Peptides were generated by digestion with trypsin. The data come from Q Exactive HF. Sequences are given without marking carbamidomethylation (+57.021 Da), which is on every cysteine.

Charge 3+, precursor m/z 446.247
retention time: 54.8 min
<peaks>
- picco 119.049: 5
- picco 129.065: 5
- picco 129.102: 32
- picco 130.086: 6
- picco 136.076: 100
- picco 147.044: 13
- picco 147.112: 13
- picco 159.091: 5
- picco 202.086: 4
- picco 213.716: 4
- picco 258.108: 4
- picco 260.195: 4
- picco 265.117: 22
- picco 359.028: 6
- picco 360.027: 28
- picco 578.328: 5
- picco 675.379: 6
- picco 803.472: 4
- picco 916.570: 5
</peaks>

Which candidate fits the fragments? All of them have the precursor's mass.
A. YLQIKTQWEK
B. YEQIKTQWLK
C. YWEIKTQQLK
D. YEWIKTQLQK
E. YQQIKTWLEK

Candidate B: YEQIKTQWLK. b and y ion matches: 1 for A, 5 for B, 2 for C, 1 for D and 1 for E.

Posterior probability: 99%
Peak labels: y1-H2O (129.102), y1-NH3 (130.086), immonium Y (136.076), y1 (147.112), immonium W (159.091), internal EQ (258.108), y2 (260.195), a2 (265.117), y9-H2O^2 (578.328), y5 (675.379), y6 (803.472), y7 (916.570)